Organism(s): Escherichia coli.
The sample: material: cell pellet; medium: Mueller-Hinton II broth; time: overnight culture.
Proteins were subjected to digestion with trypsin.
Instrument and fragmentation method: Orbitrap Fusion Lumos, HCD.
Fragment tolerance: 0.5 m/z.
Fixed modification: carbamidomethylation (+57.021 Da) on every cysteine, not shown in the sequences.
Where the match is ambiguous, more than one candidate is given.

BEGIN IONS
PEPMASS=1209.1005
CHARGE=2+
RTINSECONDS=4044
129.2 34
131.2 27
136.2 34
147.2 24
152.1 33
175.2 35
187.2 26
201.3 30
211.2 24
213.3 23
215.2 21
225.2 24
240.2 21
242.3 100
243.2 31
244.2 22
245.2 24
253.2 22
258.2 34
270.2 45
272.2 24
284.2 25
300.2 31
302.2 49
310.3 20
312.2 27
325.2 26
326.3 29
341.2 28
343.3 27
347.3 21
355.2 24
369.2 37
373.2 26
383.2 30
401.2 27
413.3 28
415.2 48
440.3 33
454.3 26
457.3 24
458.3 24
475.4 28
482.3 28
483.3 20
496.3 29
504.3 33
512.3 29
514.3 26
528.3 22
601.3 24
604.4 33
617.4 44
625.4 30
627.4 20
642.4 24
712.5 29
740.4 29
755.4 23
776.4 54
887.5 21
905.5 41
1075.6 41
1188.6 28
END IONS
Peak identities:
- 129.2: y1-H2O
- 147.2: y1
- 225.2: b2-NH3
- 242.3: b2
- 258.2: y2-H2O
- 341.2: b3
- 347.3: y3
- 457.3: y4-H2O
- 458.3: y4-NH3
- 475.4: y4
- 496.3: b5-NH3
- 604.4: y5
- 625.4: b6-NH3
- 642.4: b6
- 755.4: b7
- 776.4: y7
- 887.5: y8-H2O
- 905.5: y8
- 1075.6: y10
- 1188.6: y11
Top hit: IQVDGELMLTELGLEGDEQAEK
ID confidence: 90%
Modified residues: none | Formula: C102H169N25O40S | Precursor mass error: +7.7 ppm | Backbone bonds with an ion: 12 of 21 | Organism: Escherichia coli | Observed mass: 2416.186 Da | Residues the ladder does not order: I1-Q2, D4-E6, M8-E11, G13-L14, G16-D17, A20-E21